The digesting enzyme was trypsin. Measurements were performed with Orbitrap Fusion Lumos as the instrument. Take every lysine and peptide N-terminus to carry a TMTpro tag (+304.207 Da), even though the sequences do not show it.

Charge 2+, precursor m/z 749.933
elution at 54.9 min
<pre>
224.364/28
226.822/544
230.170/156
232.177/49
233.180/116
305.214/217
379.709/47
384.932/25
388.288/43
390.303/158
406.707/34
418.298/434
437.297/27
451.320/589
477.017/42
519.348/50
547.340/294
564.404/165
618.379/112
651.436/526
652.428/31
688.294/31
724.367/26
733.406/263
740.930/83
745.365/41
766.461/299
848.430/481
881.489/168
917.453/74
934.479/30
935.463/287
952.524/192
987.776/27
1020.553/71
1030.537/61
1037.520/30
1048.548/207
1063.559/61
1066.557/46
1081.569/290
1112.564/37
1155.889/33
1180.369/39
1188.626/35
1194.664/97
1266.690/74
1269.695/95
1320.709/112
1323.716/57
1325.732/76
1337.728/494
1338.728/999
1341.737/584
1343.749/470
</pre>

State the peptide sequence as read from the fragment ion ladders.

Since the precursor at m/z 749.933 has charge 2+, its neutral mass is 1497.851 Da.

y series, read from the C-terminus, starting from water plus a proton (19.018):
y1 451.320: +432.302 = K(+304.21)
y2 564.404: +113.084 = L/I
y3 651.436: +87.032 = S
y4 766.461: +115.025 = D
y5 881.489: +115.028 = D
y6 952.524: +71.035 = A
y7 1081.569: +129.045 = E
Subtracting the last y ion from MH+: 417.29 = L/I with the terminal +304.21

b series (read from the N-terminus; start 1.007, a proton):
b1 418.298: +417.291 = L/I with the terminal +304.21
b2 547.340: +129.042 = E
b3 618.379: +71.039 = A
b4 733.406: +115.027 = D
b5 848.430: +115.024 = D
b6 935.463: +87.033 = S
b7 1048.548: +113.085 = L/I
Delta mass, final b ion to full peptide (MH+ minus water): 432.30 = K(+304.21)

The peptide comes out as IEADDSIK, calculated mass 1497.854 Da. The steps do not tell L from I, so the letters chosen there are not shown by the ladders.

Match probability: 99%
Peak identities: 305.214 is intact tag; 390.303 is a(1)+; 418.298 is b(1)+; 451.320 is y(1)+; 519.348 is a(2)+; 547.340 is b(2)+; 564.404 is y(2)+; 618.379 is b(3)+; 651.436 is y(3)+; 733.406 is b(4)+; 740.930 is precursor-H2O++; 766.461 is y(4)+; 848.430 is b(5)+; 881.489 is y(5)+; 917.453 is b(6)-H2O+; 935.463 is b(6)+; 952.524 is y(6)+; 1020.553 is a(7)+; 1030.537 is b(7)-H2O+; 1048.548 is b(7)+; 1063.559 is y(7)-H2O+; 1081.569 is y(7)+